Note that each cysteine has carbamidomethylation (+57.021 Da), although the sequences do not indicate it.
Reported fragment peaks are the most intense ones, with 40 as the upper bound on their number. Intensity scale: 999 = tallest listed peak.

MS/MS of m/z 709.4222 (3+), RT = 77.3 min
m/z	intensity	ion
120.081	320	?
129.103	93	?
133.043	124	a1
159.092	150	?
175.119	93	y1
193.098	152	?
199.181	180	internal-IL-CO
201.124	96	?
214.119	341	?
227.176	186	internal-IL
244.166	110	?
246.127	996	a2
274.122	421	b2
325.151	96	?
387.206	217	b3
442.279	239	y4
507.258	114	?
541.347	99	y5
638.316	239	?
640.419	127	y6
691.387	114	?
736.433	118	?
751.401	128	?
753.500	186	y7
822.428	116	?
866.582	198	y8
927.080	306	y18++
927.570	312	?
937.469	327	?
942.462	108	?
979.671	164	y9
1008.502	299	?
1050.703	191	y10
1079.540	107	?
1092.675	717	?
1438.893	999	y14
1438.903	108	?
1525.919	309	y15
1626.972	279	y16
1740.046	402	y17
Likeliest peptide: CILLTSPGPHALLLVVPLGR
P(correct): 99%
PTMs: only the fixed ones
Intensity explained: 58%
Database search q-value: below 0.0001
Protein match: GTPase IMAP family member 4 (GIMAP4, Q9NUV9)
Protein's organism: Homo sapiens
Neutral mass: 2125.245 Da
Stretches of unproven order: C1-I2, P7-H10, P17-G19

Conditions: Source organism: Homo sapiens. The sample: material: laser-microdissected glomeruli (FFPE kidney biopsy). Proteolysis: trypsin.